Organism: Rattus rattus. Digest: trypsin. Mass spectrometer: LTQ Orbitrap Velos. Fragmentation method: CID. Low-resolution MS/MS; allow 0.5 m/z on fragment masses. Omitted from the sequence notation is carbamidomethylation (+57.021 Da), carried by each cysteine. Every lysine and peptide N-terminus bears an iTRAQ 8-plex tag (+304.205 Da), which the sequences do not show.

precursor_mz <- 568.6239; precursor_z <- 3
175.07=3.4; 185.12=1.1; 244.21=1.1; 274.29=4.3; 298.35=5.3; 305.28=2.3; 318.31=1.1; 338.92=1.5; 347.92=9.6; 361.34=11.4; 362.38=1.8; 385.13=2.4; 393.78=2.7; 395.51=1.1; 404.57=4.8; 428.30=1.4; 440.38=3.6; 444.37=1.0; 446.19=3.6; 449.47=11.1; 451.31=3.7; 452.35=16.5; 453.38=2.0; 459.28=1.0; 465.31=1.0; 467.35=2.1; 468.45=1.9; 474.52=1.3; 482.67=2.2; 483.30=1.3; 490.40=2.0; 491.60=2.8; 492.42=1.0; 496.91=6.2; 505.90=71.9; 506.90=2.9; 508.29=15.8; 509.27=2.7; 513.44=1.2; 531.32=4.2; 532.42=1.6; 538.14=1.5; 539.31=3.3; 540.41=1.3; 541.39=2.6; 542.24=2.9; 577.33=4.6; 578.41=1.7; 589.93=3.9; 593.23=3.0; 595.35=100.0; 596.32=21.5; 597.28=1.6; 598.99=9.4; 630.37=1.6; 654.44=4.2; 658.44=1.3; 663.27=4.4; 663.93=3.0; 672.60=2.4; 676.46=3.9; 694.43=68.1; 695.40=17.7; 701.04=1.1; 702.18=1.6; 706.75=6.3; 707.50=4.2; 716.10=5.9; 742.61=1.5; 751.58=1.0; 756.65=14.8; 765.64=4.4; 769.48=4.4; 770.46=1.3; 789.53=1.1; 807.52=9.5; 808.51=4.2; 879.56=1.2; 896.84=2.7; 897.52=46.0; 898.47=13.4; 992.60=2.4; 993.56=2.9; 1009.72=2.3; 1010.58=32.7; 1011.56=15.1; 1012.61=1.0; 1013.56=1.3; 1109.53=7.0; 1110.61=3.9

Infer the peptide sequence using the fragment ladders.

Precursor neutral mass is 1702.850 Da (m/z 568.6239, charge state 3+).

Here is the y series, read from the C-terminus and starting from water plus a proton (19.018):
y2 274.29: +255.27 = possibly R + V
y3 361.34: +87.05 = S
y4 508.29: +146.95 = perhaps F, or M(+15.99)
y5 595.35: +87.06 = S
y6 694.43: +99.08 = V
y7 807.52: +113.09 = L/I
Going from the last y ion to the whole peptide (MH+): 896.34 = possibly C(+57.02) + K(+304.21), after taking off the terminal +304.21

From the N-terminus, the b series, with one proton (1.007) as its origin:
b1 452.35: +451.34 = F with the terminal +304.21
b2 539.31: +86.96 = S
b3 654.44: +115.13 = D
b4 769.48: +115.04 = D
b5 897.52: +128.04 = Q
b6 1010.58: +113.06 = L/I

Sequence with mass gaps: FSDDQLVS[146.95 Da]S[255.27 Da]. I and L are not distinguished.

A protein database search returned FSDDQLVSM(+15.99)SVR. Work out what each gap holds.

Gap 146.95 -> M(+15.99) (147.035)
Gap 255.27 -> VR (255.170)
Whole peptide: calculated 1702.850 Da, measured 1702.850.

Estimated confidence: near certain, 99%
Annotation: y2+ 274.29, y5++ 298.35, y6++ 347.92, y3+ 361.34, y3+ M+1 362.38, b5++ 449.47, b1+ 452.35, b1+ M+1 453.38, y4-H2O+ 490.40, b6++ 505.90, y4+ 508.29, y4+ M+1 509.27, b2+ 539.31, b2+ M+1 540.41, y5-H2O+ 577.33, y5-H2O+ M+1 578.41, y5+ 595.35, y5+ M+1 596.32, b8++ 598.99, b3+ 654.44, y6+ 694.43, y6+ M+1 695.40, b10++ 716.10, b11-H2O++ 756.65, b4+ 769.48, b4+ M+1 770.46, y7+ 807.52, y7+ M+1 808.51, b5+ 897.52, b5+ M+1 898.47, b6-H2O+ 992.60, b6-NH3+ 993.56, b6+ 1010.58, b6+ M+1 1011.56